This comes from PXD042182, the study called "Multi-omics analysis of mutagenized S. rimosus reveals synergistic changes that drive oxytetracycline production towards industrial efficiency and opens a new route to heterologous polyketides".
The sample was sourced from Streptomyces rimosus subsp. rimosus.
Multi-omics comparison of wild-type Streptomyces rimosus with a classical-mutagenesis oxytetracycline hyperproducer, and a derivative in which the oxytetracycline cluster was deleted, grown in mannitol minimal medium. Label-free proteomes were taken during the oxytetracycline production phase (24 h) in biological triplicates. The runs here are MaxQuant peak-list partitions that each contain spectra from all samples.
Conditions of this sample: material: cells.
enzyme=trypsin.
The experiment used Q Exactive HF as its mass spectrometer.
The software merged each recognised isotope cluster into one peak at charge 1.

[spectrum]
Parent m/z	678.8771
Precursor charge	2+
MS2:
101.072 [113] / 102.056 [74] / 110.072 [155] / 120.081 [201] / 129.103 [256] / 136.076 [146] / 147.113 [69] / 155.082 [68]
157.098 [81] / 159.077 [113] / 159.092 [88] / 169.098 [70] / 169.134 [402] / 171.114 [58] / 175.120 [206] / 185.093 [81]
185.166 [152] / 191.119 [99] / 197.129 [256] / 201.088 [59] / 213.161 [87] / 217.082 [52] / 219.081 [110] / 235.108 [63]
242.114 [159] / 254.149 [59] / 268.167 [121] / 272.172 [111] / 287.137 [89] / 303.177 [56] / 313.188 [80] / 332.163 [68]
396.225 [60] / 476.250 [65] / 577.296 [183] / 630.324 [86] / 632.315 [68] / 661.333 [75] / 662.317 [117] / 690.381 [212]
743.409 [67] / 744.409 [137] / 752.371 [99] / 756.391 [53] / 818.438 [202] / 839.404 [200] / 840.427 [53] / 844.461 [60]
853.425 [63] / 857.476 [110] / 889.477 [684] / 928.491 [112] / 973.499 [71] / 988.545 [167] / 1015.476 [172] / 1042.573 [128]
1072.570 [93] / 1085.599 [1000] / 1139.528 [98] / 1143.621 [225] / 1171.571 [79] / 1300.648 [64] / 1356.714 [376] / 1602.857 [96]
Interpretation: TGIPVAQLTATER (0.99)
Theoretical neutral mass: 1355.7409 Da
Error: -0.9 ppm
Explained intensity: 38%
Backbone bonds with an ion: 9 of 12
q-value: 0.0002
Precursor neutral mass: 1355.740 Da
Residues whose order the peaks leave open: T1-G2, A10-E12
Peaks accounted for:
m/z 1085.599: y10
m/z 889.477: y8
m/z 690.381: y6
m/z 175.120: y1
m/z 818.438: y7
m/z 577.296: y5
m/z 988.545: y9
m/z 268.167: internal GIP
m/z 159.077: b2
m/z 101.072: Q immonium
m/z 287.137: y2-17
m/z 313.188: internal AQL
m/z 102.056: E immonium
m/z 476.250: y4
m/z 396.225: internal PVAQ
m/z 254.149: b3-18